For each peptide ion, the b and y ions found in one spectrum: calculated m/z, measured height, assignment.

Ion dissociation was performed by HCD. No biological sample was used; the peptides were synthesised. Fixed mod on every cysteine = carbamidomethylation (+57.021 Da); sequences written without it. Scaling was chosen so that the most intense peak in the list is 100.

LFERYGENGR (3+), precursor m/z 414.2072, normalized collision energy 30
175.119:4 "y1"
232.140:1 "y2"
261.160:1 "b2"
346.183:5 "y3"
348.159:1 "y6++"
426.210:12 "y7++"
490.731:51 "y8++"
532.247:4 "y5"
564.265:100 "y9++"
695.311:7 "y6"

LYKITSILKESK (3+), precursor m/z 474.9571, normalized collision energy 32
147.113:52 "y1"
234.145:59 "y2"
277.155:13 "b2"
302.687:8 "y5++"
353.710:5 "b6++"
363.187:32 "y3"
402.745:8 "y7++"
405.250:21 "b3"
453.269:16 "y8++"
491.282:52 "y4"
509.811:16 "y9++"
518.334:11 "b4"
573.858:62 "y10++"
604.366:66 "y5"
655.390:31 "y11++"
706.413:20 "b6"
717.451:19 "y6"
804.483:43 "y7"
819.497:10 "b7"
905.530:100 "y8"
1018.614:53 "y9"

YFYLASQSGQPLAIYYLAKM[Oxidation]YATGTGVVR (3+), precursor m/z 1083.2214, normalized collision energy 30
175.119:13 "y1"
274.187:2 "y2"
311.139:100 "b2"
430.277:4 "y4"
474.202:51 "b3"
531.325:2 "y5"
587.286:10 "b4"
588.346:8 "y6"
599.816:3 "y11++"
658.324:6 "b5"
689.394:9 "y7"
745.356:3 "b6"
760.431:12 "y8"
773.408:5 "y14++"
854.940:7 "y15++"
873.414:2 "b7"
911.482:5 "y16++"
923.495:15 "y9"
947.001:5 "y17++"
960.446:4 "b8"
1052.069:38 "y19++"
1070.530:17 "y10"
1116.098:3 "y20++"
1144.609:12 "y21++"
1188.125:13 "y22++"
1198.625:10 "y11"
1244.616:4 "b21++"
1252.154:5 "y23++"
1269.662:16 "y12"
1295.670:11 "y24++"
1331.189:10 "y25++"
1382.746:12 "y13"
1387.731:4 "y26++"
1545.809:8 "y14"
1708.873:11 "y15"
1821.957:5 "y16"
1892.994:3 "y17"

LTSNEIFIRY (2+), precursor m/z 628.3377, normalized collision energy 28
182.081:2 "y1"
215.139:32 "b2"
302.171:1 "b3"
338.182:26 "y2"
356.213:1 "y5++"
416.214:3 "b4"
451.266:16 "y3"
477.756:1 "y7++"
521.272:2 "y8++"
537.801:4 "b9++"
545.257:13 "b5"
571.796:4 "y9++"
598.335:69 "y4"
658.341:3 "b6"
711.419:51 "y5"
805.409:2 "b7"
840.461:23 "y6"
918.493:1 "b8"
954.504:25 "y7"
1041.536:100 "y8"
1074.594:1 "b9"
1142.584:23 "y9"

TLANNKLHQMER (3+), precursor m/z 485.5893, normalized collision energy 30
175.119:11 "y1"
215.139:18 "b2"
350.663:4 "y5++"
435.202:6 "y3"
471.253:6 "y7++"
528.274:11 "y8++"
563.261:11 "y4"
585.296:23 "y9++"
620.814:100 "y10++"
677.356:10 "y11++"
700.320:29 "y5"
813.404:15 "y6"
941.499:3 "y7"

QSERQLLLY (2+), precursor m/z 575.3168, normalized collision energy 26
182.081:35 "y1"
216.098:2 "b2"
295.165:64 "y2"
315.154:2 "b5++"
345.140:1 "b3"
371.696:30 "b6++"
408.249:3 "y3"
428.238:48 "b7++"
484.780:17 "b8++"
501.242:2 "b4"
521.333:1 "y4"
629.300:5 "b5"
742.384:29 "b6"
805.493:1 "y6"
855.468:100 "b7"
934.536:4 "y7"
968.552:23 "b8"
1021.568:3 "y8"

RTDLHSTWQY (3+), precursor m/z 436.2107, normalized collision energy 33
182.081:90 "y1"
258.156:2 "b2"
312.167:89 "b5++"
355.683:60 "b6++"
373.183:100 "b3"
406.206:29 "b7++"
486.267:96 "b4"
499.246:19 "b8++"
563.275:6 "b9++"
623.326:64 "b5"
710.358:16 "b6"
811.406:23 "b7"
997.485:4 "b8"

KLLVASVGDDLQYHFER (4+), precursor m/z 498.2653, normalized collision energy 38
175.119:52 "y1"
226.119:2 "y3++"
242.186:8 "b2"
294.648:16 "y4++"
304.162:18 "y2"
355.270:15 "b3"
376.180:8 "y5++"
440.209:7 "y6++"
451.230:52 "y3"
454.339:29 "b4"
496.751:13 "y7++"
525.376:24 "b5"
554.265:11 "y8++"
588.289:87 "y4"
611.778:2 "y9++"
612.408:38 "b6"
640.289:20 "y10++"
751.352:100 "y5"
879.411:47 "y6"
992.495:9 "y7"
1279.570:3 "y10"

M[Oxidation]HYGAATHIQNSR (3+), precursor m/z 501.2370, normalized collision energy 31
175.119:7 "y1"
285.102:28 "b2"
376.194:7 "y3"
377.701:34 "y6++"
428.225:9 "y7++"
443.187:15 "b8++"
448.165:15 "b3"
463.744:11 "y8++"
504.252:69 "y4"
527.773:64 "y10++"
609.305:100 "y11++"
617.337:59 "y5"
677.834:15 "y12++"
748.308:11 "b7"
754.395:17 "y6"

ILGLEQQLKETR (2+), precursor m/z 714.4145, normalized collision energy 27
175.119:7 "y1"
227.175:17 "b2"
276.167:34 "y2"
284.197:27 "b3"
397.281:5 "b4"
405.209:18 "y3"
451.756:3 "y7++"
516.278:11 "y8++"
526.324:4 "b5"
533.304:16 "y4"
572.820:11 "y9++"
601.330:100 "y10++"
646.388:14 "y5"
654.382:3 "b6"
657.872:58 "y11++"
774.447:15 "y6"
782.441:6 "b7"
895.525:5 "b8"
902.505:25 "y7"
1023.620:2 "b9"
1031.548:32 "y8"
1144.632:4 "y9"
1152.662:11 "b10"
1201.654:39 "y10"
1253.710:1 "b11"
1314.738:2 "y11"

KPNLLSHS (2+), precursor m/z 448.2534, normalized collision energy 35
106.050:100 "y1"
226.155:18 "b2"
243.109:67 "y2"
330.141:55 "y3"
384.206:42 "y7++"
395.732:15 "b7++"
443.225:26 "y4"
453.282:9 "b4"
556.309:15 "y5"
566.366:11 "b5"
653.398:53 "b6"
670.352:28 "y6"
767.405:71 "y7"

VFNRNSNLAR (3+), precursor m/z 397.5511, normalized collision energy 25
175.119:5 "y1"
180.124:1 "y3++"
246.156:4 "y2"
247.144:3 "b2"
259.148:1 "b4++"
316.169:1 "b5++"
359.240:4 "y3"
415.733:2 "y7++"
472.755:66 "y8++"
473.249:30 "b8++"
508.767:1 "b9++"
517.288:1 "b4"
546.289:100 "y9++"
560.315:2 "y5"
631.331:1 "b5"
674.358:1 "y6"
718.363:1 "b6"
832.406:1 "b7"

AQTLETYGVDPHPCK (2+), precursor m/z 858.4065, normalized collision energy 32
200.103:35 "b2"
301.151:27 "b3"
307.143:7 "y2"
404.196:67 "y3"
541.255:7 "y4"
543.277:4 "b5"
638.308:100 "y5"
644.325:2 "b6"
651.793:3 "y11++"
753.335:9 "y6"
807.388:3 "b7"
852.403:4 "y7"
909.425:25 "y8"
1072.488:19 "y9"
1078.505:3 "b10"
1173.536:28 "y10"
1302.578:24 "y11"
1312.617:5 "b12"
1415.662:9 "y12"
1516.710:9 "y13"

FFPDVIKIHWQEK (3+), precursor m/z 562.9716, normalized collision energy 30
147.113:6 "y1"
276.155:4 "y2"
295.144:13 "b2"
364.180:2 "y5++"
404.214:2 "y3"
484.769:4 "y7++"
541.311:9 "y8++"
590.293:10 "y4"
590.846:12 "y9++"
648.359:20 "y10++"
696.885:100 "y11++"
727.352:11 "y5"
770.420:3 "y12++"
840.436:9 "y6"
968.531:14 "y7"
1081.615:5 "y8"
1180.684:2 "y9"